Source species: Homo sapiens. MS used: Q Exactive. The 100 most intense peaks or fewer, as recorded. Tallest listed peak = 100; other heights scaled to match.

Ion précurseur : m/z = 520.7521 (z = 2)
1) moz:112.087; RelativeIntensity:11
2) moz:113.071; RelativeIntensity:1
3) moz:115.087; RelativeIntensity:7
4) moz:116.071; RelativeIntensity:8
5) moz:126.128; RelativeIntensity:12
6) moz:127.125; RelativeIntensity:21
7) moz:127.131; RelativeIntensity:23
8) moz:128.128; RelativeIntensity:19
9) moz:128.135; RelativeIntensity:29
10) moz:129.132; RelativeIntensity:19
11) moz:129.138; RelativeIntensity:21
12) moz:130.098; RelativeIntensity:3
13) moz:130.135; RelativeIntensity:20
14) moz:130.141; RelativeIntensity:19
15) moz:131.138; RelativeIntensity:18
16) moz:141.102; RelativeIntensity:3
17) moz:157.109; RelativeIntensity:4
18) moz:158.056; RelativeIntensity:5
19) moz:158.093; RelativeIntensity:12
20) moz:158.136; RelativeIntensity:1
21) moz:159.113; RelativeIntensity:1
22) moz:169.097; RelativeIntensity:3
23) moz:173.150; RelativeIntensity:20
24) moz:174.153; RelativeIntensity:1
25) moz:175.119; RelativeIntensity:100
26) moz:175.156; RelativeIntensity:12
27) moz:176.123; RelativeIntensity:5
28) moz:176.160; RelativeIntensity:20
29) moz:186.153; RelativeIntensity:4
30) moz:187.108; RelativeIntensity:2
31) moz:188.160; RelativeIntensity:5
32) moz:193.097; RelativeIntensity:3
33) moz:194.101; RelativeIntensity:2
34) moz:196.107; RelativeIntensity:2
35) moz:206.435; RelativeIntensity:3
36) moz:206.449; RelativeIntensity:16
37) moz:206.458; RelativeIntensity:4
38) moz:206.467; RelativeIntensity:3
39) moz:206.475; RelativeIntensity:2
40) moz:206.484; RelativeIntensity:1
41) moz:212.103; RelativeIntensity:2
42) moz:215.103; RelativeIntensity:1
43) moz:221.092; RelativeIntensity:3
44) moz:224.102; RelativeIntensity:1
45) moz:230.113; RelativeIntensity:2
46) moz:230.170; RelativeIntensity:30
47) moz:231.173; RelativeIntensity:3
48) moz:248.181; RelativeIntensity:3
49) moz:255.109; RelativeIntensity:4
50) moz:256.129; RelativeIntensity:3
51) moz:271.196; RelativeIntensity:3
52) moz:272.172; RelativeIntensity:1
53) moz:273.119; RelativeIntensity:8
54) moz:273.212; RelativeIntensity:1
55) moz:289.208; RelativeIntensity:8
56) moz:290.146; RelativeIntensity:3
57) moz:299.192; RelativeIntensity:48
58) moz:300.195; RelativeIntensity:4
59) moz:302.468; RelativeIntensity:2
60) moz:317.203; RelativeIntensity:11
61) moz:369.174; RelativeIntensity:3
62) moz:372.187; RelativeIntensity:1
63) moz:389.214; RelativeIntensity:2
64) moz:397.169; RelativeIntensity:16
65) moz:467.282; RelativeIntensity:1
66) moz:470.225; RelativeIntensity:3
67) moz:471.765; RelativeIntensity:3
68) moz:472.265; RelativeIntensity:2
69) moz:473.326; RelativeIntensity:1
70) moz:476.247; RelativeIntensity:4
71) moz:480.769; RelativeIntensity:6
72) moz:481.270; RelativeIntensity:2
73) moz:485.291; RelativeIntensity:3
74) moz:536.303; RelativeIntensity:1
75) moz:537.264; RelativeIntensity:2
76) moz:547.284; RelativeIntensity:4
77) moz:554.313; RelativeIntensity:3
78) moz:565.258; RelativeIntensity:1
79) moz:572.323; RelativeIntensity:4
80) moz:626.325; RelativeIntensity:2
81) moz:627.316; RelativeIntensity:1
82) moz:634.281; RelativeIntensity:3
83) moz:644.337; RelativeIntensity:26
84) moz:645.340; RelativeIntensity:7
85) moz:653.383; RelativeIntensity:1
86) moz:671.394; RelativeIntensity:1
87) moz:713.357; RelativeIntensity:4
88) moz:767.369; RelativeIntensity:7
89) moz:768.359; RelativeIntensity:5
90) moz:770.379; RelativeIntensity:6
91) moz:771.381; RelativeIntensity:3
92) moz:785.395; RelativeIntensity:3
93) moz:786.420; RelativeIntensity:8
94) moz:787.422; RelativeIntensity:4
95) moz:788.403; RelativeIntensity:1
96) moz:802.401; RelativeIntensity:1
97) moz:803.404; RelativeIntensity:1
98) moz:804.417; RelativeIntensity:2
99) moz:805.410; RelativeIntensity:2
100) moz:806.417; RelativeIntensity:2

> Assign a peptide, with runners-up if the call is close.
[TMT6plex]-S[Phospho]PASVDR
Assignment confidence: secure, 99%
Next best: none in contention

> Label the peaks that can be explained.
| m/z | ion |
|---|---|
| 175.12 | y1 |
| 230.17 | tag ion |
| 128.14 | reporter |
| 644.34 | y6 |
| 127.13 | reporter |
| 127.13 | reporter |
| 129.14 | reporter |
| 130.14 | reporter |
| 130.14 | reporter |
| 128.13 | reporter |
| 129.13 | reporter |
| 131.14 | reporter |
| 397.17 | b1 |
| 158.09 | y1-NH3 |
| 126.13 | reporter |
| 112.09 | imm. R-NH3 |
| 273.12 | y2-NH3 |
| 645.34 | y6 iso1 |
| 176.12 | y1 iso1 |
| 476.25 | y4 |
| 547.28 | y5 |
| 157.11 | y1-H2O |
| 369.17 | a1 |
| 634.28 | b4-H2O |
| 554.31 | b4-H3PO4 |
| 471.77 | precursor-H3PO4^2 |
| 256.13 | internal PAS |
| 290.15 | y2 |
| 231.17 | tag ion iso1 |
| 470.23 | internal PASVD |
| 472.27 | precursor-H3PO4^2 iso1 |
| 389.21 | y3 |
| 537.26 | a3 |
| 230.11 | y4-NH3^2 |
| 626.33 | y6-H2O |
| 565.26 | b3 |
| 467.28 | b3-H3PO4 |
| 653.38 | b5-H3PO4 |
| 372.19 | y3-NH3 |
| 627.32 | y6-NH3 |

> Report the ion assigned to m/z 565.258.
m/z 565.258, ion b3, the first 3 residues (SPA), charge 1+.

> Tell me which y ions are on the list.
y1, y2, y3, y4, y5 and y6.

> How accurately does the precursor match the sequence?
Taking 520.7524 as the calculated m/z, the error equals -0.6 ppm.